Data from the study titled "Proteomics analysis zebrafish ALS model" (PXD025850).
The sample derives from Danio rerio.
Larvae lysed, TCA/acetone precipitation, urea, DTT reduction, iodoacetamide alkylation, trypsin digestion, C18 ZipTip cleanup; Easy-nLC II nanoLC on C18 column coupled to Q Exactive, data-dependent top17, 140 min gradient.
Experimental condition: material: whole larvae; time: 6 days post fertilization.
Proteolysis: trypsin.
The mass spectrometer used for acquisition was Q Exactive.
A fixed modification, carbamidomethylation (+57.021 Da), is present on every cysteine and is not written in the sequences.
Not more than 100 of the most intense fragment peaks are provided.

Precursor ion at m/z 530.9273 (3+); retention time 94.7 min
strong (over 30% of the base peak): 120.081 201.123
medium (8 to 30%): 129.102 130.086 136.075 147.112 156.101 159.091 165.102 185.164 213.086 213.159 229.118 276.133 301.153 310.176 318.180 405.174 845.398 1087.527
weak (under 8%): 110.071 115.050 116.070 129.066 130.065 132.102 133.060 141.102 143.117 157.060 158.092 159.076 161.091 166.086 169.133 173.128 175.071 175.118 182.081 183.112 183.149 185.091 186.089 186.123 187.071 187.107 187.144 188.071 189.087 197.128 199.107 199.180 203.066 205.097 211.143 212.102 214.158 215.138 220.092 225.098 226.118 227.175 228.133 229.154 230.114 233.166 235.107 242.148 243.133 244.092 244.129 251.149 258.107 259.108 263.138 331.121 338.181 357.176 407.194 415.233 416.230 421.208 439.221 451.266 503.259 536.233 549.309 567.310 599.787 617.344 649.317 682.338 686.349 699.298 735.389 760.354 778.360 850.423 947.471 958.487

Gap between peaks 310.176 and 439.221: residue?
The residue matching the gap of 129.045 is glutamate (E), residue mass 129.043.

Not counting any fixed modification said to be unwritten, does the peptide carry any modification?
No.

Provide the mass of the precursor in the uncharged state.
Result 1589.760 Da; calc: (m/z − 1.00728) × 3.

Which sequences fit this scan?
DIFQEIYDKEYK (99%)

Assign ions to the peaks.
120.081 (immonium F); 129.102 (y1-H2O); 130.086 (y1-NH3); 136.075 (immonium Y); 147.112 (y1); 201.123 (a2); 215.138 (internal EI-CO); 229.118 (b2); 230.114 (internal QE-CO); 243.133 (internal EI); 244.129 (internal DK); 258.107 (internal QE); 276.133 (internal FQ); 310.176 (y2); 405.174 (internal FQE); 407.194 (internal YDK); 421.208 (y3-H2O); 439.221 (y3); 536.233 (internal YDKE); 549.309 (y4-H2O); 567.310 (y4); 599.787 (y9-NH3 2+); 682.338 (y5); 845.398 (y6); 958.487 (y7); 1087.527 (y8)